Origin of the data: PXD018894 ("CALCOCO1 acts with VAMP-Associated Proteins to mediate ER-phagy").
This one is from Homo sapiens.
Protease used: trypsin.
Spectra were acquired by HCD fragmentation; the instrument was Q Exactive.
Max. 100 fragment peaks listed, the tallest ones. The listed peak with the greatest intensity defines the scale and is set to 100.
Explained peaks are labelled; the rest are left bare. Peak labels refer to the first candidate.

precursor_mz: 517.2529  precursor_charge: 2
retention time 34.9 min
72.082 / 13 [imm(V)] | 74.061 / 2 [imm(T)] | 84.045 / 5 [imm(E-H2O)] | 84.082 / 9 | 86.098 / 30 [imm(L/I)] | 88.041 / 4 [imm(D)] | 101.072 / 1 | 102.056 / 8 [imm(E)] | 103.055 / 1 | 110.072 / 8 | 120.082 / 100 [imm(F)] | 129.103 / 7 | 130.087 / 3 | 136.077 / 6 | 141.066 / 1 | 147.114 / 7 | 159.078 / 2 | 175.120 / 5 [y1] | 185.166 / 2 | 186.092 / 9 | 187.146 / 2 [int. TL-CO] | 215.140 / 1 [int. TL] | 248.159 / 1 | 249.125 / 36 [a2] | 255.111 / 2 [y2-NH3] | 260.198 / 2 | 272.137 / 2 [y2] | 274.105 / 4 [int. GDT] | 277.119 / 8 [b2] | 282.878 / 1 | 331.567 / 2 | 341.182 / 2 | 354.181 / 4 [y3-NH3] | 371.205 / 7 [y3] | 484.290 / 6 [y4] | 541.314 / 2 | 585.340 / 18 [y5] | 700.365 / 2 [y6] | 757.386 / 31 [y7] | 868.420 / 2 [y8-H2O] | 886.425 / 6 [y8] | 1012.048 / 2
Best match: FEGDTLVN[Ammonia-loss]R (confidence 75%); something unlisted (confidence 25%)